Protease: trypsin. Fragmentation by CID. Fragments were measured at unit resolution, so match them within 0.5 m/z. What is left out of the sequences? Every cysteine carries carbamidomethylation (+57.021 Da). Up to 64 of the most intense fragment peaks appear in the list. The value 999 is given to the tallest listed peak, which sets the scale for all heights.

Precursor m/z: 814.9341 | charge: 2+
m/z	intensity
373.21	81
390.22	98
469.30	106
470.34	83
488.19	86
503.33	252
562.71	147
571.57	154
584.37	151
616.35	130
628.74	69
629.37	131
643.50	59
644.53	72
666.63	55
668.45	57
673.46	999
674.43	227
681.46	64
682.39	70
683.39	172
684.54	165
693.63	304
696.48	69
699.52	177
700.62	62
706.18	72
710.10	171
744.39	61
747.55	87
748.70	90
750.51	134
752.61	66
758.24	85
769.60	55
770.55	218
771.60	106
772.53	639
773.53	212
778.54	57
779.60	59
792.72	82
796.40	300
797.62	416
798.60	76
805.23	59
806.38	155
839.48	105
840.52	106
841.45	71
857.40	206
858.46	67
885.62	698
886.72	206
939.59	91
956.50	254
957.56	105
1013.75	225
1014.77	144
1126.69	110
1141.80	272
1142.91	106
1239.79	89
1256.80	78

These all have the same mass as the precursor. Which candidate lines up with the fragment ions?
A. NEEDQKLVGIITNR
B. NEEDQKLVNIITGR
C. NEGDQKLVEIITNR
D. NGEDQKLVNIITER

(A)
Number of matched b and y ions: 20 for A, 17 for B, 9 for C and 2 for D.

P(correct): 0.99
Peaks accounted for: 373.21 = b3; 390.22 = y3; 488.19 = b4; 503.33 = y4; 571.57 = y10 2+; 616.35 = b5 or y5; 673.46 = y6; 674.43 = y6 13C; 693.63 = y12 2+; 744.39 = b6; 758.24 = y13 2+; 772.53 = y7; 773.53 = y7 13C; 839.48 = b7-H2O; 840.52 = b7-NH3; 841.45 = b7-NH3 13C; 857.40 = b7; 858.46 = b7 13C; 885.62 = y8; 886.72 = y8 13C; 939.59 = b8-NH3; 956.50 = b8; 957.56 = b8 13C; 1013.75 = y9; 1014.77 = y9 13C; 1126.69 = b10; 1141.80 = y10; 1142.91 = y10 13C; 1239.79 = b11 or y11-NH3; 1256.80 = y11